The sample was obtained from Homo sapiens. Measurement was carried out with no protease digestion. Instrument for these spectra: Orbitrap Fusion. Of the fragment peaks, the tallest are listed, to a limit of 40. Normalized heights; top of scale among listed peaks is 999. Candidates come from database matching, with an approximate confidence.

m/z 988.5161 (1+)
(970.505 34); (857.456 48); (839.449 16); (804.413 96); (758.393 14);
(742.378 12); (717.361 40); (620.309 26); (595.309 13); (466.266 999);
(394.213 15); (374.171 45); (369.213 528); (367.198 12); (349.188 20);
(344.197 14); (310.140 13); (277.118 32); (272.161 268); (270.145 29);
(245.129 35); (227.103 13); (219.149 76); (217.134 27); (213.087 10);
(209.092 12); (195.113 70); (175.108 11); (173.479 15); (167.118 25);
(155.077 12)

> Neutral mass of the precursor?
It comes to 987.509 Da, via (m/z − 1.00728) × 1.

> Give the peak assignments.
  175.11 y2 +GV
  272.16 y3 +P
  369.21 y4 +P
  466.27 y5 +P
  595.31 y6 +E
  742.38 y7 +F
  394.21 b3 +FVF
  620.31 b5 +EP
  717.36 b6 +P
  219.15 a2
  970.51 precursor-18
  167.12 internal PP-28
  195.11 internal PP
  209.09 internal EP-18
  227.10 internal EP
  277.12 internal FE
  349.19 internal PPPG
  374.17 internal FEP

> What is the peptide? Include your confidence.
FVFEPPPGV
Probability correct: 99%

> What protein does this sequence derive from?
Cytoplasmic dynein 1 heavy chain 1 (DYNC1H1, Q14204), residues 4145 to 4153.